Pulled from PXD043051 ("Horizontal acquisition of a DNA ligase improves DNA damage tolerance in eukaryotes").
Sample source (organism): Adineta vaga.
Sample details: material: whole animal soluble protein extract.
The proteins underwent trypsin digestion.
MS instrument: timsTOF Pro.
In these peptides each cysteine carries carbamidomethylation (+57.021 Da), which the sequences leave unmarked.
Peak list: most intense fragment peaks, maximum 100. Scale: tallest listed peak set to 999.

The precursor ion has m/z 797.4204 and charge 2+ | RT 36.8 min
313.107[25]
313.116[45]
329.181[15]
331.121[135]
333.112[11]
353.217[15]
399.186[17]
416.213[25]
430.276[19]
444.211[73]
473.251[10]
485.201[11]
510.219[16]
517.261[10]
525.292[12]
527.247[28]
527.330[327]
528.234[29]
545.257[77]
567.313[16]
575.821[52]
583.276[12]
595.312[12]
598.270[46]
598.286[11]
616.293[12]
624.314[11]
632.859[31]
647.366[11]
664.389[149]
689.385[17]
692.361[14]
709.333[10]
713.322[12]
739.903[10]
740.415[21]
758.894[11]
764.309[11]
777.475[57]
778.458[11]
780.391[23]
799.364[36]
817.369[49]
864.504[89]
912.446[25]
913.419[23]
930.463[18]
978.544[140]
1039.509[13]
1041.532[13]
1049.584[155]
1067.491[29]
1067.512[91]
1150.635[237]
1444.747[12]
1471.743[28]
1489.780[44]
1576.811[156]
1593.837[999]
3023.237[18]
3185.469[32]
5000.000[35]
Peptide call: DTNITANSLHPGVVR [99%]
Elemental formula: C67H112N22O23 | Calculated monoisotopic mass: 1592.8271 Da | Bond coverage: 11 of 14 | Order taken from the database: G12-R15
Fragment ions:
| m/z | ion |
|---|---|
| 313.116 | b3-H2O |
| 329.181 | TNI internal |
| 331.121 | b3 |
| 353.217 | PGVV internal |
| 416.213 | a4 |
| 430.276 | y4 |
| 444.211 | b4 |
| 517.261 | a5 |
| 525.292 | y10^2+ |
| 527.247 | b5-H2O |
| 527.330 | y5 |
| 528.234 | b5-NH3 |
| 545.257 | b5 |
| 567.313 | y11-NH3^2+ |
| 575.821 | y11^2+ |
| 598.286 | b6-H2O |
| 616.293 | b6 |
| 647.366 | y6-NH3 |
| 664.389 | y6 |
| 689.385 | y13^2+ |
| 739.903 | y14^2+ |
| 777.475 | y7 |
| 799.364 | b8-H2O |
| 817.369 | b8 |
| 864.504 | y8 |
| 912.446 | b9-H2O |
| 913.419 | b9-NH3 |
| 930.463 | b9 |
| 978.544 | y9 |
| 1049.584 | y10 |
| 1067.512 | b10 |
| 1150.635 | y11 |
| 1593.837 | precursor |